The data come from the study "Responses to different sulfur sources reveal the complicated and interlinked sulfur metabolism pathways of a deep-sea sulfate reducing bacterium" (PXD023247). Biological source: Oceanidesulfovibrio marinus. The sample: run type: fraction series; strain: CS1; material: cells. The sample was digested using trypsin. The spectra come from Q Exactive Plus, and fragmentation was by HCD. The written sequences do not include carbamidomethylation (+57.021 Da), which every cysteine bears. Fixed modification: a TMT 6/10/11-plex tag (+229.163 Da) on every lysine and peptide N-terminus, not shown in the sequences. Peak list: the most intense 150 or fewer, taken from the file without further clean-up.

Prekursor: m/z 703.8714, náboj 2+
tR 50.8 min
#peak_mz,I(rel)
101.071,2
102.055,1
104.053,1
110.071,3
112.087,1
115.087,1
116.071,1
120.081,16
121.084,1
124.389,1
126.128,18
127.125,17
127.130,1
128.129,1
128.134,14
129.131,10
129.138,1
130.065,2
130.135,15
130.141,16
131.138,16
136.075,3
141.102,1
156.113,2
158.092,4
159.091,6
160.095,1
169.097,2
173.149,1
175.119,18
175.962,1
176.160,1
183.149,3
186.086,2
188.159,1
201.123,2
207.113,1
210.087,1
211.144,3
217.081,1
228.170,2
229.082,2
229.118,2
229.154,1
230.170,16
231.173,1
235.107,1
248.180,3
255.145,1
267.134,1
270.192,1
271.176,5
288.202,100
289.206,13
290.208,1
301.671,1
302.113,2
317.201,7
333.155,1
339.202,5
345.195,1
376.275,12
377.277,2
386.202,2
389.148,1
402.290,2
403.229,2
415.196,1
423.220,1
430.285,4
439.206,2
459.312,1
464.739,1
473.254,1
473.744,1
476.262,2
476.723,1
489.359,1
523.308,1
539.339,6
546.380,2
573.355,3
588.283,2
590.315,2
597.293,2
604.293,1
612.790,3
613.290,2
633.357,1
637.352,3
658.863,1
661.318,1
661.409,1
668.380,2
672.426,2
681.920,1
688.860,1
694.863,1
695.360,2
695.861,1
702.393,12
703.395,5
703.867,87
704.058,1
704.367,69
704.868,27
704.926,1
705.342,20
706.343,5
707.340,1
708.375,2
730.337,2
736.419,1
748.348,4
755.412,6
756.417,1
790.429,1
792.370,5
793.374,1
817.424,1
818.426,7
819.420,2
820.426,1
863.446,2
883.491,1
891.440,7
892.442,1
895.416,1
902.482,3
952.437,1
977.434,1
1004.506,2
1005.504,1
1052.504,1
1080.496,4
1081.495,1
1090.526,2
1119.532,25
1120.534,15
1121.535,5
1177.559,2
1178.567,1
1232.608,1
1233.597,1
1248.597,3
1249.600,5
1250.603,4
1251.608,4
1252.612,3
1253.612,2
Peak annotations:
* 175.119 = y1 +R
* 288.202 = y2 +L
* 403.229 = y3 +D
* 817.424 = y6 +DLW
* 1090.526 = y8 +IC
* 317.201 = b1 +S
* 430.285 = b2 +I
* 590.315 = b3 +C
* 818.426 = b5 +DL
* 1004.506 = b6 +W
* 1119.532 = b7 +D
* 1232.608 = b8 +L
* 158.092 = y1-NH3
* 270.192 = y2-H2O
* 271.176 = y2-NH3
* 386.202 = y3-NH3
* 402.290 = a2
* 790.429 = a5
* 694.863 = precursor-H2O++
* 695.360 = precursor-NH3++
* 703.867 = precursor++
* 201.123 = int. DL-CO
* 229.118 = int. DL
* 302.113 = int. WD
* 389.148 = int. ICD
* 415.196 = int. DLW
* 112.087 = imm(R-NH3)
* 159.091 = imm(W)
* 230.170 = whole tag
* 126.128 = reporter ion
* 127.125 = reporter ion
* 127.130 = reporter ion
* 128.129 = reporter ion
* 128.134 = reporter ion
* 129.131 = reporter ion
* 129.138 = reporter ion
* 130.135 = reporter ion
* 130.141 = reporter ion
* 131.138 = reporter ion
* 160.095 = imm(W) M+1
* 231.173 = whole tag M+1
* 289.206 = y2 M+1
* 290.208 = y2 M+2
* 695.861 = precursor-NH3++ M+1
* 704.367 = precursor++ M+1
* 704.868 = precursor++ M+2
* 1005.504 = b6 M+1
* 1120.534 = b7 M+1
* 1121.535 = b7 M+2
Top candidate: SICDLWDLR (very high)
Elemental formula: C59[13C]4H100N15[15N]O18S
Calculated monoisotopic mass: 1405.7227 Da
Share of listed intensity explained: 69%
Residues the ladder does not order: D4-L5